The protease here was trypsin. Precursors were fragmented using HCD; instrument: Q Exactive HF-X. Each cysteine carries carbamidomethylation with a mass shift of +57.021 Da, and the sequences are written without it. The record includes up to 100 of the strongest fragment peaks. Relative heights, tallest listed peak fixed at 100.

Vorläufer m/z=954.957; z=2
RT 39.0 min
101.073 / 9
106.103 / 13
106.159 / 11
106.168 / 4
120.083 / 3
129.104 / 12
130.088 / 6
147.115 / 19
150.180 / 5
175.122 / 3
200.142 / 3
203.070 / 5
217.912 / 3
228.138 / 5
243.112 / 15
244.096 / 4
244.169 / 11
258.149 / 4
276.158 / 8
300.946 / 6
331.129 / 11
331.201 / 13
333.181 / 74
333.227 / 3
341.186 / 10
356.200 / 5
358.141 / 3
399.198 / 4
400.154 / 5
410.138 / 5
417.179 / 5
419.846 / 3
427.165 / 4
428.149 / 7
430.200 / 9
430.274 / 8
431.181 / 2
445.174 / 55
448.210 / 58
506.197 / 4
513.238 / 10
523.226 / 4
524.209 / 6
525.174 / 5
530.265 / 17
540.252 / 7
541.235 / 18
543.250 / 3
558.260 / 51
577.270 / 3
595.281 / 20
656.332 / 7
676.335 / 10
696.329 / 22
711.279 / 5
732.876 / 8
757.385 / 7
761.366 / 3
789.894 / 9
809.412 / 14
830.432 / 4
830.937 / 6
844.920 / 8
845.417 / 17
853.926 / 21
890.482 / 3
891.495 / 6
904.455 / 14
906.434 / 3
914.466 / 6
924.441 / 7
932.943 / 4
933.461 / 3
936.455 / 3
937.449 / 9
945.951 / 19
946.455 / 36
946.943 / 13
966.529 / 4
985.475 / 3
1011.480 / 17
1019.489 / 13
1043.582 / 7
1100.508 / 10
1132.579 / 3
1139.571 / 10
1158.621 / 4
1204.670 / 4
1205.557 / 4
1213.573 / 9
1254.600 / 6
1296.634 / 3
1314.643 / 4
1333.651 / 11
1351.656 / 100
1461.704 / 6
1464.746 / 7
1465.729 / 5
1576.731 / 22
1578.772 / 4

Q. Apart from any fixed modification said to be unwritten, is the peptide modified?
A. Yes, the peptide is modified: deamidation on N14.

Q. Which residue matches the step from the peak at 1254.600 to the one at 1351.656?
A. That is a gap of 97.056, so it matches proline (P) (residue mass 97.053).

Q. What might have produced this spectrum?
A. SDQNLPDKSDITFN[Deamidated]GEK, 99%

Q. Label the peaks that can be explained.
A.
mz,ion
147.12,y1 +K
276.16,y2 +E
333.18,y3 +G
448.21,y4 +N[Deamidated]
595.28,y5 +F
696.33,y6 +T
809.41,y7 +I
924.44,y8 +D
1011.48,y9 +S
1139.57,y10 +K
1254.60,y11 +D
1351.66,y12 +P
676.34,y12^2+
1464.75,y13 +L
732.88,y13^2+
1578.77,y14 +N
789.89,y14^2+
853.93,y15^2+ +Q
203.07,b2 +SD
331.13,b3 +Q
445.17,b4 +N
558.26,b5 +L
985.48,b9
1100.51,b10 +D
1213.57,b11 +I
1314.64,b12 +T
1461.70,b13 +F
1576.73,b14 +N[Deamidated]
129.10,y1-H2O
130.09,y1-NH3
258.15,y2-H2O
430.20,y4-H2O
431.18,y4-NH3
577.27,y5-H2O
906.43,y8-H2O
1333.65,y12-H2O
844.92,y15-H2O^2+
845.42,y15-NH3^2+
427.17,b4-H2O
428.15,b4-NH3
540.25,b5-H2O
541.24,b5-NH3
1296.63,b12-H2O
417.18,a4
530.27,a5
945.95,prec-H2O^2+
946.46,prec-NH3^2+
200.14,int(NL-CO)
228.14,int(NL)
243.11,int(QN)
244.10,int(DQ)
341.19,int(PDK)
356.20,int(QNL)
358.14,int(DQN)
543.25,int(PDKSD)
656.33,int(PDKSDI)
101.07,immonium Q
120.08,immonium F

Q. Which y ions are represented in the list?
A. y1, y2, y3, y4, y5, y6, y7, y8, y9, y10, y11, y12, y13, y14 and y15.